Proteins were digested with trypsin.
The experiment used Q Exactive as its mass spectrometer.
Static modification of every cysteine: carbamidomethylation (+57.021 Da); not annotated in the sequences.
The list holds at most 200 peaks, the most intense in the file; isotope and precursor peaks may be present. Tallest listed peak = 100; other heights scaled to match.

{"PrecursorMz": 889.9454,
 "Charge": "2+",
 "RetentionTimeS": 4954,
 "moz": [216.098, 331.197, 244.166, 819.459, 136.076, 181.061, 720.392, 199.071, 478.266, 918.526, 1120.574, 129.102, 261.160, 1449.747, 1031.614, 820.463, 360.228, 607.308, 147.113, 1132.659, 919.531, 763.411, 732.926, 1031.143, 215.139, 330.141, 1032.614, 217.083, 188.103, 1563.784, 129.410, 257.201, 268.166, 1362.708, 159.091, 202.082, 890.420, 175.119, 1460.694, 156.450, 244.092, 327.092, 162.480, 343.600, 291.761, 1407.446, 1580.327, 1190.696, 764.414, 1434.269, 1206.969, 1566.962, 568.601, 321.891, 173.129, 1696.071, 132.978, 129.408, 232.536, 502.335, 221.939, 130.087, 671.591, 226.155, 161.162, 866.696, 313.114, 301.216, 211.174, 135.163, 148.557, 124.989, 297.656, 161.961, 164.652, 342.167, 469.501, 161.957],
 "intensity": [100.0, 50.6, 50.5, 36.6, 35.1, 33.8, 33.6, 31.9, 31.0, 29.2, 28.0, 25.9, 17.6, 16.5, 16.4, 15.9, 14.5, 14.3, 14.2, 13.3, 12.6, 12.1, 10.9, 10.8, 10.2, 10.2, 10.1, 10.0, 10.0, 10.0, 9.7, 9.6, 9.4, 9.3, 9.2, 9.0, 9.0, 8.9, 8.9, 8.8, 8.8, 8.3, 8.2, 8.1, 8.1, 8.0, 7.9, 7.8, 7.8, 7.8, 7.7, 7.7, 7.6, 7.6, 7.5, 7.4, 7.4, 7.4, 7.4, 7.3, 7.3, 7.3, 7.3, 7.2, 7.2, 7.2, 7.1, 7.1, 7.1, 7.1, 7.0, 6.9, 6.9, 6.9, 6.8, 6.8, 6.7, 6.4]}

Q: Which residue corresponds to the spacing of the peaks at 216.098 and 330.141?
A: Gap 114.043: asparagine (N), residue mass 114.043.

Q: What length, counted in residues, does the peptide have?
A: The peptide has 16 residues.

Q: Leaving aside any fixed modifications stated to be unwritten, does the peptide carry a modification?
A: No, there is none to report.

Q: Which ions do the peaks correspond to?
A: 129.102 = y1-H2O | 130.087 = y1-NH3 | 147.113 = y1 | 188.103 = a2 | 199.071 = b2-NH3 | 202.082 = int NS | 215.139 = int TL | 216.098 = b2 | 217.083 = int DT | 226.155 = y2-H2O | 244.166 = y2 | 313.114 = b3-NH3 | 330.141 = b3 | 331.197 = y3 | 478.266 = y4 | 607.308 = y5 | 720.392 = y6 | 819.459 = y7 | 820.463 = y7 iso1 | 918.526 = y8 | 919.531 = y8 iso1 | 1031.614 = y9 | 1032.614 = y9 iso1 | 1132.659 = y10 | 1362.708 = y12 | 1449.747 = y13 | 1563.784 = y14

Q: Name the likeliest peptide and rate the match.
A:
1. SQNSDDTLVVLEFSPK (0.99)

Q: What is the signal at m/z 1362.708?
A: At m/z 1362.708 the ion is y12, which denotes the last 12 residues (DDTLVVLEFSPK), charge 1+.